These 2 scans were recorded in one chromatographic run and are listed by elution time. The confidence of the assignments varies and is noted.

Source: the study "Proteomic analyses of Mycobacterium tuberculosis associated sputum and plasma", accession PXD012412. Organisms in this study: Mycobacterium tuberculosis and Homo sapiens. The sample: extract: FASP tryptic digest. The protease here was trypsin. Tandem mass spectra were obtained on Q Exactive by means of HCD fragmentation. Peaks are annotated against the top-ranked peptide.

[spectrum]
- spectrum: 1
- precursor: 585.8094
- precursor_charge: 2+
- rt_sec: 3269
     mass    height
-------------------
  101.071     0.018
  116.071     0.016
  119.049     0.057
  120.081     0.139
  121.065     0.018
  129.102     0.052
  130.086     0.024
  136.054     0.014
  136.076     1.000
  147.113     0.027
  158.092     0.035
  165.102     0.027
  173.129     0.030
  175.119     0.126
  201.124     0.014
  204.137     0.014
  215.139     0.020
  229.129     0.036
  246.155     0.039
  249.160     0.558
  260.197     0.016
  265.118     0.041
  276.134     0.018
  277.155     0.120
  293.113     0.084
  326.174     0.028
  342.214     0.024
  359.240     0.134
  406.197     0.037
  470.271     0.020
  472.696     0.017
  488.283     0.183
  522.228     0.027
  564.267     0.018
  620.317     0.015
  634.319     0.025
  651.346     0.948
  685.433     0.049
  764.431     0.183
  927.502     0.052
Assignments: nothing assigned
Putative peptide: none found

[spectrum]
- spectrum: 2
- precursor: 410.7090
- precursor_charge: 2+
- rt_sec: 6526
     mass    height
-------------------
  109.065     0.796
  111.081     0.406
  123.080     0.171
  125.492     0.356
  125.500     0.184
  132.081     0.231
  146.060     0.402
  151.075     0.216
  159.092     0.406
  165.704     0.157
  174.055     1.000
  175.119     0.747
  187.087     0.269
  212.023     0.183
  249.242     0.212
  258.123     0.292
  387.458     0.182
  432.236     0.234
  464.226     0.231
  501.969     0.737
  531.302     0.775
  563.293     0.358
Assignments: nothing assigned
Putative peptide: no reliable match